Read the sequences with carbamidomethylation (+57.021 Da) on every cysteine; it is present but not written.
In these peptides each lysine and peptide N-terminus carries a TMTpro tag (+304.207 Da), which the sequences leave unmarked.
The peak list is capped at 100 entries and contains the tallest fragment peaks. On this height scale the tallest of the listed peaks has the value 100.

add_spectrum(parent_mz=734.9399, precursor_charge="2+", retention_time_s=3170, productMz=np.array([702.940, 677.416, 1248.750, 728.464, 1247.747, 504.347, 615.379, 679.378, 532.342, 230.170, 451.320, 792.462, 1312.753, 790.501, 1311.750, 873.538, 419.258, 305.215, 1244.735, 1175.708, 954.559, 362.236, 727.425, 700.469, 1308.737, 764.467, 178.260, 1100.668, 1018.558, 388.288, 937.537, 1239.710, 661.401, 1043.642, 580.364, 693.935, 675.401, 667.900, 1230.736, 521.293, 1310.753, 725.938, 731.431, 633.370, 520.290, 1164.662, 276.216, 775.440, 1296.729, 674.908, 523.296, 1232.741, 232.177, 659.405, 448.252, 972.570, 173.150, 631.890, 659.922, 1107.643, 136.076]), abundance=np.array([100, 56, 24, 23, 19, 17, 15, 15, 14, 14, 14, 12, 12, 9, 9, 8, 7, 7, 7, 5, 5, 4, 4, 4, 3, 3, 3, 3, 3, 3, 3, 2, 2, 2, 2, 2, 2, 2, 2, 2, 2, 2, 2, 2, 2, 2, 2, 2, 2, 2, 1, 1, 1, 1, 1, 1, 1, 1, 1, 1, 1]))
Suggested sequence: GGIM[+15.9949]LPEK
Assignment confidence: confident
Runners-up: none found
PTMs: oxidation on M4
Theoretical neutral mass: 1467.8616 Da
Error: +2.5 ppm
Share of listed intensity explained: 68%
Cleavages seen: 7 of 7
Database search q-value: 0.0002
Neutral mass: 1467.865 Da
Order not shown by the fragments: none
Annotated peaks:
* 305.22 = cleaved tag
* 362.24 = b1
* 419.26 = b2
* 451.32 = y1
* 504.35 = a3
* 532.34 = b3
* 580.36 = y2
* 615.38 = b4-CH4SO
* 659.41 = y3-H2O
* 677.42 = y3
* 679.38 = b4
* 702.94 = parent-CH4SO^2
* 725.94 = parent-H2O^2
* 728.46 = b5-CH4SO
* 764.47 = a5
* 790.50 = y4
* 792.46 = b5
* 873.54 = y5-CH4SO
* 937.54 = y5
* 954.56 = b7-CH4SO
* 1018.56 = b7
* 1043.64 = y7-CH4SO
* 1107.64 = y7

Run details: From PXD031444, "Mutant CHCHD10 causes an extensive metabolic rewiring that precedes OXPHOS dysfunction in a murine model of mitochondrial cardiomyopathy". Sample from Mus musculus. Recorded for this sample: material: heart. Protease for the digest: trypsin. Instrument used: Orbitrap Fusion Lumos. Fragmentation used: HCD.